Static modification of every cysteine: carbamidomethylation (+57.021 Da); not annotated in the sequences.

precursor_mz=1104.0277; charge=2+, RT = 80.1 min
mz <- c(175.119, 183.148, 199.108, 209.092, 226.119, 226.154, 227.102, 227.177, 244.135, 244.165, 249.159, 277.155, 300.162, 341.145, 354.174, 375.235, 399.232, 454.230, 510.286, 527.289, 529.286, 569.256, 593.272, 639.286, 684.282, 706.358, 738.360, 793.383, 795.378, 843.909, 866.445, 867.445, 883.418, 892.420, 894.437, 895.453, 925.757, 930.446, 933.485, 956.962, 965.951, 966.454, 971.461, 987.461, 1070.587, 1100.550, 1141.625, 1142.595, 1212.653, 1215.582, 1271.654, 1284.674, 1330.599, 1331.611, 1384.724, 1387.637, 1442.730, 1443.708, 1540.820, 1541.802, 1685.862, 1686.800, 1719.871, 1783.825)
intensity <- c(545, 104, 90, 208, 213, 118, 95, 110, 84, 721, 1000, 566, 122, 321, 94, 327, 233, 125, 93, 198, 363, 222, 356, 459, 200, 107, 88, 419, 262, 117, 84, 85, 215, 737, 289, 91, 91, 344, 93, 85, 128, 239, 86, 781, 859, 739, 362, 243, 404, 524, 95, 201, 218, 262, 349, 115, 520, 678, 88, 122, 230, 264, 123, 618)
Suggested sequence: YIFPGGELDDIGHSIAAM(ox)ER
Chance of being right: 99%
Close rivals: -
Modifications: oxidation on M18; Formula: C97H147N25O32S; Precursor error: +2.0 ppm; Explained intensity: 52%; Bond coverage: 13 of 19; From protein: Cyclopropane-fatty-acyl-phospholipid synthase (SAMN04488557_4119, A0A1I7NWW7); Location: 333-352; Neutral mass: 2206.041 Da; Residues the ladder does not order: Y1-I2, G5-E7, A16-E19
Marked peaks:
175.119	y(1)
249.159	a(2)
277.155	b(2)
341.145	int PGGE
454.230	int PGGEL
569.256	int PGGELD
593.272	y(5)
706.358	y(6)
793.383	y(7)
866.445	y(8)-CH4SO
867.445	y(8)-CH4SO isotope
883.418	y(17)-H2O^2
892.420	y(17)^2
930.446	y(8)
965.951	y(18)^2
966.454	y(18)^2 isotope
987.461	y(9)
1100.550	y(10)
1215.582	y(11)
1330.599	y(12)
1331.611	y(12) isotope
1443.708	y(13)
1686.800	y(16)
1783.825	y(17)

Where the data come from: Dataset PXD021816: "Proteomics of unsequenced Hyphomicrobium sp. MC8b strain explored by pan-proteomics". The sample is from Hyphomicrobium sp. MC8b. Recorded for this sample: strain: MC8b; material: cells; medium: mineral minimal medium; time: exponential phase; genome: PRJEB40967. The peptides result from digestion with trypsin. What were the spectra measured on? Q Exactive HF.